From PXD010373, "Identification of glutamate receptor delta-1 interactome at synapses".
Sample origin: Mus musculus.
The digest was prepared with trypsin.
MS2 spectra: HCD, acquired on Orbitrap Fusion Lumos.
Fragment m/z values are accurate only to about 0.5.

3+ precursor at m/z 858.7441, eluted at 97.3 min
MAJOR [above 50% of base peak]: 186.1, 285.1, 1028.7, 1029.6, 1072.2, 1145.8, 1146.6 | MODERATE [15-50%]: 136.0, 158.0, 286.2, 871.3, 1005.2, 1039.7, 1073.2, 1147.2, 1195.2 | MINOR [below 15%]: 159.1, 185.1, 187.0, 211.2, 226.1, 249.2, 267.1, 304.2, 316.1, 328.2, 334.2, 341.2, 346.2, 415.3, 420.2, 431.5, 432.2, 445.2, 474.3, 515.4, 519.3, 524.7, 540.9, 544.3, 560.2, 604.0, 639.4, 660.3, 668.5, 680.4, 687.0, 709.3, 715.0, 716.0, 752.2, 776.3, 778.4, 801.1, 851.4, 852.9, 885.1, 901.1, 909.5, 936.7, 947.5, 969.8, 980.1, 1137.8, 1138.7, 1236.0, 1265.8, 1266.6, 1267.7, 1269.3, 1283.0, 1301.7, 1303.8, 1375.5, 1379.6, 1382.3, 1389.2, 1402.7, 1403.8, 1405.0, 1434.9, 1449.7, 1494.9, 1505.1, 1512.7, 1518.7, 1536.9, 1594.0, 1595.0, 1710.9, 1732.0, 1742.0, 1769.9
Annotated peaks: 304.2 = y2, 560.2 = y4, 346.2 = y5²⁺, 778.4 = y6, 909.5 = y7, 1137.8 = y9, 1265.8 = y10, 1449.7 = y12, 1536.9 = y13, 871.3 = y15²⁺, 936.7 = y16²⁺, 980.1 = y17²⁺, 1028.7 = y18²⁺, 715.0 = y19³⁺, 1145.8 = y20²⁺, 1195.2 = y21²⁺, 186.1 = b2, 285.1 = b3, 519.3 = b5, 1518.7 = y13-H2O, 267.1 = b3-H2O, 158.0 = a2, 432.2 = y3 or b4, 1072.2 = y19²⁺ or b20²⁺, 852.9 = precursor-H2O³⁺
Peptide call: NAVFSPSMFGSALQEVMSMQKER
P(correct): 0.99
Formula: C110H176N30O35S3; Theoretical neutral mass: 2573.2077 Da; Mass error: +1.1 ppm; Intensity explained: 49%; Backbone bonds with an ion: 16 of 22; Measured neutral mass: 2573.210 Da; Order not fixed by the main ion series: N1-A2, F9-G10, A12-L13, E15-V16, Q20-K21, E22-R23